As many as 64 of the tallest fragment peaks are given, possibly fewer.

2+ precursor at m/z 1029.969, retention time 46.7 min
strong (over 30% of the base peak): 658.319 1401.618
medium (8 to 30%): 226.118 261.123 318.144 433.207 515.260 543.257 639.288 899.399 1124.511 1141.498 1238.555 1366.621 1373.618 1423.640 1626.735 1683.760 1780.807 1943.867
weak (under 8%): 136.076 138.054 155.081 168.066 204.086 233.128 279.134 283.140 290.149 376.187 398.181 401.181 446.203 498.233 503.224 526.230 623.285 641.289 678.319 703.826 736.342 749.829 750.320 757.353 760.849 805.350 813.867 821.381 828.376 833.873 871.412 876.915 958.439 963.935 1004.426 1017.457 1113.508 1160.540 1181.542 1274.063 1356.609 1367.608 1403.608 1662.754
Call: YPHGPSPYPQGGYPQGPYP [99%]
Molecular formula: C98H127N23O27 | Theoretical neutral mass: 2057.9272 Da | Backbone bonds with an ion: 13 of 18 | Residues the ladder does not order: Y1-P2, G4-S6, P9-Q10, P14-Q15
Explained peaks: y(2) 279.134, y(3) 376.187, y(4) 433.207, y(6) 658.319, y(7) 821.381, y(11) 1160.540, b(2) 261.123, b(3) 398.181, b(6) 639.288, b(7) 736.342, b(8) 899.399, b(10) 1124.511, b(11) 1181.542, b(12) 1238.555, b(13) 1401.618, b(15) 1626.735, b(15)++ 813.867, b(16) 1683.760, b(17) 1780.807, b(18) 1943.867, y(6)-NH3 641.289, y(13)-NH3 1403.608, b(15)-NH3++ 805.350, b(16)-NH3++ 833.873, b(18)-NH3++ 963.935, a(2) 233.128, a(8) 871.412, a(13) 1373.618, GP internal 155.081, PQ internal 226.118, PQG internal 283.140, GYP internal 318.144, YPQG internal 446.203, PQGGY internal 503.224, PYPQG internal 543.257, Y immonium 136.076

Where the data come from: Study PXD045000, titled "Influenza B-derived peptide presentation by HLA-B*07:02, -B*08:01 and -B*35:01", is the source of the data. The analysed material came from Homo sapiens. Experimental condition: strain: C1R.B*07:02; material: B-lymphoblastoid cells; genotype: transfected with HLA-B*07:02; treatment: uninfected; extract: HLA class I peptides immunopurified with W6/32 antibody; fraction: pool 6. Peptides analyzed as is, no protease digest. Instrument of acquisition: Q Exactive.